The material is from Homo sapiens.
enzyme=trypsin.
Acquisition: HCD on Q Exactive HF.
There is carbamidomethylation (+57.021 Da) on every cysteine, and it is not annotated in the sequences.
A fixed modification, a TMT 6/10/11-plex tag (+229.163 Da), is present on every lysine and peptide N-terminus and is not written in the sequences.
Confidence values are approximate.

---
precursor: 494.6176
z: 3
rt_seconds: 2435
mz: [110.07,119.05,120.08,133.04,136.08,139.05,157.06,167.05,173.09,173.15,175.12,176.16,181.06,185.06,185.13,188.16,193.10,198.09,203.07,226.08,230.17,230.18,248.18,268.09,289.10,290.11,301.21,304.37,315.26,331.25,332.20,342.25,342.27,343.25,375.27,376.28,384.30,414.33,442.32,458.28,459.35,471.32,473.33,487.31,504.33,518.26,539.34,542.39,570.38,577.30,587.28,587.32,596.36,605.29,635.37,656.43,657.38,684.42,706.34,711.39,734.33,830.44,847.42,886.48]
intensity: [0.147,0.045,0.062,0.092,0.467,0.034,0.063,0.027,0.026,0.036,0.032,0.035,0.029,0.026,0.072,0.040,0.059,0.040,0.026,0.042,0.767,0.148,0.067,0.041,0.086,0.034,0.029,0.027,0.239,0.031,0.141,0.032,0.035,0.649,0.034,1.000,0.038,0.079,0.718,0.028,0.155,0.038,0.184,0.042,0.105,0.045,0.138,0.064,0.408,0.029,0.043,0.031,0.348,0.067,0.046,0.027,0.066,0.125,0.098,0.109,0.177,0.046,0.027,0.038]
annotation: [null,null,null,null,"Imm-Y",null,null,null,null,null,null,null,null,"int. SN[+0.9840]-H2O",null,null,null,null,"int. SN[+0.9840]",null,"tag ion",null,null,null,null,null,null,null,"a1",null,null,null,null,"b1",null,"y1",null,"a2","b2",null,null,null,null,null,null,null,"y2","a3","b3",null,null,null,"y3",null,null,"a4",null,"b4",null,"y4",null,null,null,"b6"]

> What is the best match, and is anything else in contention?
#1 IVQNSN[+0.9840]GYK | 99%

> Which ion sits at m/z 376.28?
Ion y1 is the peak at m/z 376.28: the last residue (K), charge 1+.

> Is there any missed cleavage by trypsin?
Missed sites: 0.

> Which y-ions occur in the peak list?
y1, y2, y3 and y4.

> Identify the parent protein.
UDP-glucose 6-dehydrogenase (UGDH, O60701), residues 116 to 124.